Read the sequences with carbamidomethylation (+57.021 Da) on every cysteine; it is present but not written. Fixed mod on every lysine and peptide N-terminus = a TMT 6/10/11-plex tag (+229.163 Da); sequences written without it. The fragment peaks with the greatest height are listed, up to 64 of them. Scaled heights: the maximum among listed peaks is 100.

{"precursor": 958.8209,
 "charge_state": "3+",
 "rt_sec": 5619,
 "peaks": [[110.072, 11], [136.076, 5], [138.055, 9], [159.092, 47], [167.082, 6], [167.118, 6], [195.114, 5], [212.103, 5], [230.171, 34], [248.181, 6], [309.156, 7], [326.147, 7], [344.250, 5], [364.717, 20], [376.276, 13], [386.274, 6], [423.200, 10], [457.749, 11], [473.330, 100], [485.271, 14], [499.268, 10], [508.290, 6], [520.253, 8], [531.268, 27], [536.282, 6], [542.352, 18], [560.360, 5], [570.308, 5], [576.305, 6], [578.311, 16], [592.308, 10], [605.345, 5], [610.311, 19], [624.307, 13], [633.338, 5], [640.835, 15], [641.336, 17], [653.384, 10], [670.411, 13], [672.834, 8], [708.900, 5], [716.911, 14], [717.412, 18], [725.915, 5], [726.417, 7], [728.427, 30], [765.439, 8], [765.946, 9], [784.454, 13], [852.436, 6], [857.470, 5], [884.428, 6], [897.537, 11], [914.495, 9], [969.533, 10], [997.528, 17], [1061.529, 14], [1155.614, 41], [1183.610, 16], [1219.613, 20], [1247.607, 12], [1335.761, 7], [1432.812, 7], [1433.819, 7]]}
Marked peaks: 376.276 [y1] | 473.330 [y2] | 386.274 [b1] | 728.427 [b4] | 364.717 [b4++] | 857.470 [b5] | 914.495 [b6] | 457.749 [b6++] | 1061.529 [b7] | 531.268 [b7++] | 1247.607 [b8] | 624.307 [b8++] | 672.834 [b9++] | 542.352 [y3-H3PO4] | 670.411 [y4-H3PO4] | 784.454 [y5-H3PO4] | 897.537 [y6-H3PO4] | 1335.761 [y10-H3PO4] | 1432.812 [y11-H3PO4] | 716.911 [y11-H3PO4++] | 765.439 [y12-H3PO4++] | 997.528 [b7-CH4SO] | 1183.610 [b8-CH4SO] | 1219.613 [a8] | 167.118 [int PP-CO] | 195.114 [int PP] | 212.103 [int PN] | 309.156 [int PPN] | 326.147 [int PNN] | 423.200 [int PPNN] | 520.253 [int PPPNN] | 536.282 [int PPNNL] | 633.338 [int PPPNNL] | 159.092 [imm. W] | 230.171 [whole tag] | 717.412 [y11-H3PO4++ M+1] | 765.946 [y12-H3PO4++ M+1] | 1433.819 [y11-H3PO4 M+1]
Leading candidate: RQVDEGM(ox)WPPPNNLLNQS(ph)PK
Match confidence: 99%
Mods: oxidation on M7 and phosphorylation on S18
Formula: C117[13C]8H199N32[15N]2O39PS
Monoisotopic mass: 2873.4301 Da
Matched intensity: 69%
Backbone bonds with an ion: 9 of 19
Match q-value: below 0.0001
Species: Mus musculus

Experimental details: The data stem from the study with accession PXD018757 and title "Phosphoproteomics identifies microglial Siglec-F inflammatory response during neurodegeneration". Organism(s): Mus musculus. Sample conditions: method: TMT labelled, phosphopeptide enrichment, LC-MS/MS. Digestion was done with trypsin. Spectra were acquired by HCD fragmentation.